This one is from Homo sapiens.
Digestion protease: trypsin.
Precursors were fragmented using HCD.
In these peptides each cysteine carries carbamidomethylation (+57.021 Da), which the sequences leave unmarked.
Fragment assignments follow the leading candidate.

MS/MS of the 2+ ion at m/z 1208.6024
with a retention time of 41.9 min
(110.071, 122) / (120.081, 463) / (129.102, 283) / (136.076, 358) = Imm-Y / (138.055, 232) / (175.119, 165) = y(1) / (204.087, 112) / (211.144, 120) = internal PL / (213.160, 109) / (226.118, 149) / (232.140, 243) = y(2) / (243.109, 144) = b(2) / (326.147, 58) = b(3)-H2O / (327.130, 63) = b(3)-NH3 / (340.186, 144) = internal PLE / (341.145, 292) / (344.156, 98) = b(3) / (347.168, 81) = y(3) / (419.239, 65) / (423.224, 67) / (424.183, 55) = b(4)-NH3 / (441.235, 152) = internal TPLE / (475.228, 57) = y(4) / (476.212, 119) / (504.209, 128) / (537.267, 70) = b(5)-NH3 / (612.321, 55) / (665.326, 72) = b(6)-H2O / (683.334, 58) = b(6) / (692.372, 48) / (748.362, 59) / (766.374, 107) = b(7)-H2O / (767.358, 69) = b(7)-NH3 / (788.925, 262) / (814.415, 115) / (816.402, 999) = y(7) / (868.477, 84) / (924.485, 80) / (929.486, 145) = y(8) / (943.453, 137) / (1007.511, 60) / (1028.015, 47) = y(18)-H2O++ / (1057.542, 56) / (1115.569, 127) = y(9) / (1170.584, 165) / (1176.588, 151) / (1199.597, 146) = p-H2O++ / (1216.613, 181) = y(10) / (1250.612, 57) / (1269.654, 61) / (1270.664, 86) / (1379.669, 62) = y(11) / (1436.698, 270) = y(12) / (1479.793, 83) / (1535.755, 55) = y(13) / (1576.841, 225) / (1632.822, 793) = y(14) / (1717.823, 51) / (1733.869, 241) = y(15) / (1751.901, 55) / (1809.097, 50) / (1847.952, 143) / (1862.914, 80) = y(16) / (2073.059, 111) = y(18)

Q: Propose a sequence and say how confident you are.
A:
  QNTPLETPVGYTWIPMLQN(deam)GR: 99%

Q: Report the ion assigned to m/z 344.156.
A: m/z 344.156 represents b(3), namely the first 3 residues (QNT), charge 1+.

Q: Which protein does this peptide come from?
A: Dedicator of cytokinesis protein 7 (DOCK7, Q96N67), residues 659 to 679.

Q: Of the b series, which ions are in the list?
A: b2, b3 and b6.

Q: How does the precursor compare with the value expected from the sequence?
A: With a calculated m/z of 1208.6019, the error comes to +0.4 ppm.